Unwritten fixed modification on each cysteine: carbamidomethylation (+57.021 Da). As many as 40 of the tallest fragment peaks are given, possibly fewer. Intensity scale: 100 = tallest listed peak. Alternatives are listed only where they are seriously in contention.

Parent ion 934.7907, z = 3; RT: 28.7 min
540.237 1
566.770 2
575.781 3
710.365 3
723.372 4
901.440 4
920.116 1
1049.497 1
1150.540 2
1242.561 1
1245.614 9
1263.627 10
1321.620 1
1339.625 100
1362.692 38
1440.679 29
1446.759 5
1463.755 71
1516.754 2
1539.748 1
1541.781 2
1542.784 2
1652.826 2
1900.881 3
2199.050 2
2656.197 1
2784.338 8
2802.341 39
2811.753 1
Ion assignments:
901.44  y9
1242.56  y12 +PDE
1339.63  y13 +P
1440.68  y14 +T
1539.75  y15 +V
1652.83  y16 +L
1049.50  b10
1150.54  b11 +T
575.78  b11++
1263.63  b12 +L
1362.69  b13 +V
1463.76  b14 +T
2199.05  b21
2656.20  b26
1321.62  y13-H2O
566.77  b11-H2O++
1245.61  b12-H2O
723.37  b14-H2O++
1542.78  b15-H2O
2802.34  p
Likeliest peptide: DSVVHAPEDVTLVTPPDEPAEQGNASK (strong, 90%)
Error: +5.3 ppm
Cleavages seen: 9 of 26
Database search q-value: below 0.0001
Stretches of unproven order: D1-V10, P16-E18, P19-E21, Q22-S26

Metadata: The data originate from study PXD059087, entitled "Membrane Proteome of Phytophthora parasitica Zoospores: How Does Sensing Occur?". Sampled organism(s): Phytophthora nicotianae. The sample: material: zoospore flagella membrane fraction; time: zoospore stage; medium: V8 liquid medium, then 2% water agar for 7 days, zoospores released in water; extract: membrane-enriched (Mem-PER), SDS-PAGE gel band in-gel tryptic digest. Protease: trypsin. Acquisition was done on timsTOF Pro.